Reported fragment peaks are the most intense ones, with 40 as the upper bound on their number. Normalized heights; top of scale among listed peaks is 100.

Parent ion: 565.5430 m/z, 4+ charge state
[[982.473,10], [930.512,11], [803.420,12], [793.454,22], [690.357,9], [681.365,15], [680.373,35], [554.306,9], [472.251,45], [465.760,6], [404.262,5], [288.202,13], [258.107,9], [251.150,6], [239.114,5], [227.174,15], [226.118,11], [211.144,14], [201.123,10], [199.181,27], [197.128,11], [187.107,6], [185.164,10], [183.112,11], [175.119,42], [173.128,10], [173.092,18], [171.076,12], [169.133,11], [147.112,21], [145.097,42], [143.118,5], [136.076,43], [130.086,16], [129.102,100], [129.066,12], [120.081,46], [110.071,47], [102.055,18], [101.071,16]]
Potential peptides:
1. TAN[Deamidated]KDHLVTAYNHLFETKR [0.80]
2. TANKDHLVTAYN[Deamidated]HLFETKR [0.05]
Localization is not certain.
Measured neutral mass: 2258.143 Da
Fragment annotation, assuming the first: 175.119 [y1], 404.262 [y3], 680.373 [y5], 793.454 [y6], 930.512 [y7], 465.760 [y7++], 690.357 [y11++], 173.092 [b2], 145.097 [a2], 173.128 [int. VT-CO], 183.112 [int. VT-H2O], 201.123 [int. VT], 251.150 [int. HL], 102.055 [Imm-E], 110.071 [Imm-H], 120.081 [Imm-F], 136.076 [Imm-Y]

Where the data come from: The sample originates from Homo sapiens. The sample: material: primary fibroblasts; treatment: untreated control; extract: nuclear protein fraction; method: LC-MS/MS Q Exactive, data-dependent, label-free. The proteins had been digested by trypsin. MS2 fragmentation method: HCD.